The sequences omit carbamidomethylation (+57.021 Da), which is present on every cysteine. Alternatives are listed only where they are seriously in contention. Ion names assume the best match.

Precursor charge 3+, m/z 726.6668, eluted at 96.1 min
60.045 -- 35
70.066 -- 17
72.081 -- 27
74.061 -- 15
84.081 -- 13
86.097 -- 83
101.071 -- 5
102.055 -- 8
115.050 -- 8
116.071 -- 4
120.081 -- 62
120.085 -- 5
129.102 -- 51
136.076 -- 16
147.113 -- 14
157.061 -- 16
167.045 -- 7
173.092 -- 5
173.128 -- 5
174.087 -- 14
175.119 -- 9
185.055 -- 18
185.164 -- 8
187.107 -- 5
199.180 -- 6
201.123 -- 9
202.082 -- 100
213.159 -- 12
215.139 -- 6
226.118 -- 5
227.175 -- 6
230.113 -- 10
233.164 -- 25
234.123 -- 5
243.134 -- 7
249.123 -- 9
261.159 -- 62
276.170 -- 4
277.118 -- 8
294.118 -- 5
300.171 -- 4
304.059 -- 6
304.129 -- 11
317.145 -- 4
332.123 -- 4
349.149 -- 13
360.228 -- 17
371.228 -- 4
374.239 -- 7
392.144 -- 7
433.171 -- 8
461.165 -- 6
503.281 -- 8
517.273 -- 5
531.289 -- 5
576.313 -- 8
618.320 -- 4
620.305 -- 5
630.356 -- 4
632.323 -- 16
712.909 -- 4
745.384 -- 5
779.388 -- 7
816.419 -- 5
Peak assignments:
y1 +K: 147.11
y1++: 74.06
y2 +N: 261.16
y3 +I: 374.24
y4 +E: 503.28
y5 +E: 632.32
y6 +F: 779.39
b2 +SN: 202.08
b3 +F: 349.15
y1-H2O: 129.10
b2-NH3: 185.06
b3-NH3: 332.12
b4-NH3: 461.17
a1: 60.05
a2: 174.09
int LS-CO: 173.13
int LS: 201.12
int EI-CO: 215.14
int EI: 243.13
int TF: 249.12
int FK: 276.17
int FE: 277.12
int FED: 392.14
imm. K-NH3: 84.08
imm. L/I: 86.10
imm. E: 102.06
imm. F: 120.08
Plausible peptides: {"SNFEDFKLSDDTFEEINK": "90%"}
Precursor mass error: -0.7 ppm; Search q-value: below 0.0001; Residues whose order the peaks leave open: S1-N2, E4-T12

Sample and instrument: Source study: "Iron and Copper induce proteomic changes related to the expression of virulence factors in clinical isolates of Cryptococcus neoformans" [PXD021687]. Material from Cryptococcus neoformans VNI was analysed. The sample: strain: clinical isolate 2807 (VNI); material: cytoplasmic protein extract of yeast cells; medium: minimal medium. The protein sample was treated with trypsin for digestion. The measurements were made on Q Exactive HF.